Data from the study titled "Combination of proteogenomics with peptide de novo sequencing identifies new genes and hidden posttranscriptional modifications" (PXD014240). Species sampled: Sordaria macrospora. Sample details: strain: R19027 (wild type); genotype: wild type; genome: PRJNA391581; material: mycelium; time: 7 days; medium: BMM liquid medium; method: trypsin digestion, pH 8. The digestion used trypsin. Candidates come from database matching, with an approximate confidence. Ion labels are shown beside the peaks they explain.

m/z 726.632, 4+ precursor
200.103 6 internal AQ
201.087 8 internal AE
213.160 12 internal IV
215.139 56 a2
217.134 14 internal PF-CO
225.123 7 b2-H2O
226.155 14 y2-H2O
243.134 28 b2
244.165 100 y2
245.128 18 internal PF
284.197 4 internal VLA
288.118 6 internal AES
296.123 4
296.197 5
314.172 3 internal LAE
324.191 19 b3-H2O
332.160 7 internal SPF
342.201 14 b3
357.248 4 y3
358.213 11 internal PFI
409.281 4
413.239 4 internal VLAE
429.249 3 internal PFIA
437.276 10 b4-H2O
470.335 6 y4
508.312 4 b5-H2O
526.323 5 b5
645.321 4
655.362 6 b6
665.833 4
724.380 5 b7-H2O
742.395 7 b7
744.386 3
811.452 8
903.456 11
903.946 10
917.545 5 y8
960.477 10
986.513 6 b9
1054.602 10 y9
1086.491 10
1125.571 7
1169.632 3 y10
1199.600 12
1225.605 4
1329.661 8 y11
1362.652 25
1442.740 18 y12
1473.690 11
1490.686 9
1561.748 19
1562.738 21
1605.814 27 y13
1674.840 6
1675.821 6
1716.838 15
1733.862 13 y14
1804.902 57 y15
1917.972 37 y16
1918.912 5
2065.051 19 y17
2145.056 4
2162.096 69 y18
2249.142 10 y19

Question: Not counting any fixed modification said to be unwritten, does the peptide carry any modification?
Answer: Yes. Modification(s): carbamidomethylation on C15.

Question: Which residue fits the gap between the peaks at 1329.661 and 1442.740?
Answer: The residue matching the gap of 113.079 is leucine or isoleucine (L/I), residue mass 113.084.

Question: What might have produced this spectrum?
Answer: EIVLAESPFIAQYLC[+57.0215]DHFGKDLIPK - very high

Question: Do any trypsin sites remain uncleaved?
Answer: No cut occurred after K20, so the count is 1.

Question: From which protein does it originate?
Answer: Glutathione S-transferase (SMACR_02072, A0A8S8ZVH0), residues 74 to 98.

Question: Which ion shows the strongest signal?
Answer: m/z 244.165 = y2; the last 2 residues (PK), charge 1+.